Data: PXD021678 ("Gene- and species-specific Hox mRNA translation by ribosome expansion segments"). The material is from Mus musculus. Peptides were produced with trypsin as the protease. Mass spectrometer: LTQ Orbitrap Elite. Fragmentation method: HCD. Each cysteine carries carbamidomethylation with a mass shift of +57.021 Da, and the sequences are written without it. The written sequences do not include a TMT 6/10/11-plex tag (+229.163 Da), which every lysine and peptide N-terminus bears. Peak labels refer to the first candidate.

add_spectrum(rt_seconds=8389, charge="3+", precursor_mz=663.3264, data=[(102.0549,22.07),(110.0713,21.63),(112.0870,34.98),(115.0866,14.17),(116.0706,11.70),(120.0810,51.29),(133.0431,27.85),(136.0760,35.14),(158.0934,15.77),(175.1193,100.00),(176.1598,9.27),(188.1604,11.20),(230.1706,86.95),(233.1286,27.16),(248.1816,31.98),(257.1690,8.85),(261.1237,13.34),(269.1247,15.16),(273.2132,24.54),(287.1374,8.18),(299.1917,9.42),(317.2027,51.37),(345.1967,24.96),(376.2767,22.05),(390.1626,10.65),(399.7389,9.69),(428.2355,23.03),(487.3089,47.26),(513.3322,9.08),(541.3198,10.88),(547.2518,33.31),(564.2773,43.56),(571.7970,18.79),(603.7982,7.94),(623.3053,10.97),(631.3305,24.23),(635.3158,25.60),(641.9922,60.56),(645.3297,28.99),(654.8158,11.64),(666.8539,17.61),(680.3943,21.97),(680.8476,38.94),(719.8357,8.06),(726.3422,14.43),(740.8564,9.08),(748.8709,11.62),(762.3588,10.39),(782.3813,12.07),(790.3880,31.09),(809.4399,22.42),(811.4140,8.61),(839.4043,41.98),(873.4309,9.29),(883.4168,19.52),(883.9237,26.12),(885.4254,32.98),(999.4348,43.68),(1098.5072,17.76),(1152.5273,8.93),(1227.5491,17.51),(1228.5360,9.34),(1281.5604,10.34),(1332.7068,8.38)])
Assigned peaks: 175.12 y1 +R; 564.28 y4 +PYE; 635.32 y5 +A; 782.38 y6 +F; 839.40 y7 +G; 999.43 y8 +C; 1098.51 y9 +V; 1227.55 y10 +E; 748.87 y12²⁺ +IR; 345.20 b1 +D; 603.80 b8²⁺; 158.09 y1-NH3; 287.14 y2-NH3; 547.25 y4-NH3; 428.24 b2-CH4SO; 541.32 b3-CH4SO; 873.43 b5-NH3; 317.20 a1; 641.99 prec-CH4SO³⁺; 102.05 imm(E); 112.09 imm(R-NH3); 120.08 imm(F); 133.04 imm(C(cam)); 136.08 imm(Y); 230.17 intact tag
What it could be:
1. DM[+15.9949]IREVCGFAPYER (confident)
Molecular formula: C83[13C]4H135N22[15N]O26S2
Calculated monoisotopic mass: 1986.9495 Da
Precursor mass error: +4.0 ppm
Share of listed intensity explained: 54%
Cleavages seen: 10 of 13
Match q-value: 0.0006
Protein's organism: Mus musculus
Measured neutral mass: 1986.957 Da
Residues whose order the peaks leave open: I3-R4, P11-E13